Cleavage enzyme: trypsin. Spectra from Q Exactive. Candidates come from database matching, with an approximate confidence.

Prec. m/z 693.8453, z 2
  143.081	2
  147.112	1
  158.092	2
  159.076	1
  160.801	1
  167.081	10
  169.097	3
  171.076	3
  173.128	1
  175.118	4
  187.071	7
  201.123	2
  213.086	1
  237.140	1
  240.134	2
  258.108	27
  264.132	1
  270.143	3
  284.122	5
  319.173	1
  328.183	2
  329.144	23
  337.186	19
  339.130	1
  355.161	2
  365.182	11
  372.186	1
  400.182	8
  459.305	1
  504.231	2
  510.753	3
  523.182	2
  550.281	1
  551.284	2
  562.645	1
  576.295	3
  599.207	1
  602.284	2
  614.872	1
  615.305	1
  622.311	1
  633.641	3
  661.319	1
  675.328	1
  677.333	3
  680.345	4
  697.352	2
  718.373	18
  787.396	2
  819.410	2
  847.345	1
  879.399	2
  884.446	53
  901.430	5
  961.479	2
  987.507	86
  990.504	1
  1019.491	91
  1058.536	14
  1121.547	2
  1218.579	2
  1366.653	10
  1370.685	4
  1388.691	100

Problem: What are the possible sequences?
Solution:
1. DAAAAPATPATGTGSK, 0.99

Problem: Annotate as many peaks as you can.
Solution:
y(1)	147.112
a(2)	159.076
b(2)	187.071
internal AAP	240.134
b(3)	258.108
internal PAT	270.143
b(4)	329.144
a(5)	372.186
b(5)	400.182
y(6)	550.281
y(8)	718.373
y(9)	819.410
y(11)	987.507
y(12)	1058.536

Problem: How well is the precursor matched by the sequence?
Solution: Calculated m/z 693.8466 implies an error of -1.9 ppm.

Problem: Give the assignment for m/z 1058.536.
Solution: What appears at m/z 1058.536 is y(12), namely the last 12 residues (APATPATGTGSK), charge 1+.